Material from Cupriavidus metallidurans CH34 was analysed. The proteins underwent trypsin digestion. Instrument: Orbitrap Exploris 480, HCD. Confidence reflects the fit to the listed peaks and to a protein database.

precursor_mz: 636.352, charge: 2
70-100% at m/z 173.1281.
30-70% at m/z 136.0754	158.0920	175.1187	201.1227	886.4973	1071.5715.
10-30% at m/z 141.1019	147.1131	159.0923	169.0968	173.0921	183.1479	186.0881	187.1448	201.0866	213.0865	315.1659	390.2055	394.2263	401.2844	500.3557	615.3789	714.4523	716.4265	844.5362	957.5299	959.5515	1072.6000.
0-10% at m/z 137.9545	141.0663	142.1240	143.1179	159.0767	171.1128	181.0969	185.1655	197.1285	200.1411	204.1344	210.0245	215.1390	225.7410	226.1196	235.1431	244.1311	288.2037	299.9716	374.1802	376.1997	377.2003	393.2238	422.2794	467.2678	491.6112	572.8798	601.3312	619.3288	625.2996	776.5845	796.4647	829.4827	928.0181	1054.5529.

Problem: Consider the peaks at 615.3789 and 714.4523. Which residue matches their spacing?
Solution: gap=99.0734; residue=valine (V); residue mass=99.0684

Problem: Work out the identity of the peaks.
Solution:
ion	m/z
y(1)	175.1187
y(4)	500.3557
y(5)	615.3789
y(6)	714.4523
y(7)	829.4827
y(8)	886.4973
y(9)	957.5299
y(10)	1071.5715
b(2)	201.1227
b(3)	315.1659
y(1)-NH3	158.0920
y(10)-NH3	1054.5529
a(2)	173.1281
internal NA	186.0881

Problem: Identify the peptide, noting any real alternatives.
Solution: TVNAGDVDLLVR
Match confidence: 0.99

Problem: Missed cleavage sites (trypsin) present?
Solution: Zero.

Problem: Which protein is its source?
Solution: 2-methylaconitate cis-trans isomerase PrpF (Rmet_1584, Q1LN09), residues 296 to 307.

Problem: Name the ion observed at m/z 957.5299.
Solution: The identity of the m/z 957.5299 peak is y(9): the last 9 residues (AGDVDLLVR), charge 1+.